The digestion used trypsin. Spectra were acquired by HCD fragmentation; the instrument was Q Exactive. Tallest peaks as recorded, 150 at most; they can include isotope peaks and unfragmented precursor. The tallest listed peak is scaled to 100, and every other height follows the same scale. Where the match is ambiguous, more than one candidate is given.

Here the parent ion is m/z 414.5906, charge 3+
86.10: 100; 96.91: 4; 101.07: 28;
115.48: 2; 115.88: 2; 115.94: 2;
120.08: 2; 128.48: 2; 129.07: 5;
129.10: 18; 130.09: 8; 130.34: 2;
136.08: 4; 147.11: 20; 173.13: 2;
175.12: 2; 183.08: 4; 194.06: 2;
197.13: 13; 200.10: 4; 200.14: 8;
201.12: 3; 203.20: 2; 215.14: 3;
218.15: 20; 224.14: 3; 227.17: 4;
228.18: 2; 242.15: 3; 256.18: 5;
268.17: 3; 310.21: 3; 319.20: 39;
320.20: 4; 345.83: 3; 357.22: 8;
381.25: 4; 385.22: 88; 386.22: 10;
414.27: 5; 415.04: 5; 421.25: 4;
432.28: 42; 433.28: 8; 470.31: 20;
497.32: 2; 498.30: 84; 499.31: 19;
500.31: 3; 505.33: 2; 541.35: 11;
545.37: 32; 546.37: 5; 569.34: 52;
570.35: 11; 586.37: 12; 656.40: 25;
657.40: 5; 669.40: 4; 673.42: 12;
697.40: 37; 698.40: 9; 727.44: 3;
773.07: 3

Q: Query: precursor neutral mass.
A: Neutral mass = 3 × (m/z − 1.00728) = 1240.750 Da.

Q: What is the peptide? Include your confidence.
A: RVEIAQILTAK (prob. 0.99)

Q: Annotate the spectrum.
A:
ion	m/z
imm L/I	86.10
b3	385.22
b4	498.30
b5	569.34
y4	432.28
y3	319.20
b6	697.40
y5	545.37
imm Q	101.07
y6-NH3	656.40
a4	470.31
y1	147.11
y2	218.15
b4 M+1	499.31
y1-H2O	129.10
internal LT-H2O	197.13
y6	673.42
b5 M+1	570.35
a5	541.35
b3 M+1	386.22
b6 M+1	698.40
y4 M+1	433.28
y1-NH3	130.09
y2-H2O	200.14
a3	357.22
y5 M+1	546.37
y6-NH3 M+1	657.40
b2	256.18
y4-H2O	414.27
internal AQ	200.10
a6	669.40
internal IL	227.17
y3 M+1	320.20
y7-NH3	727.44
internal QI	242.15
internal LT	215.14
y2-NH3	201.12
b4 M+2	500.31
a2	228.18

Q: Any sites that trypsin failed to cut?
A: 1; cleavage was missed after R1.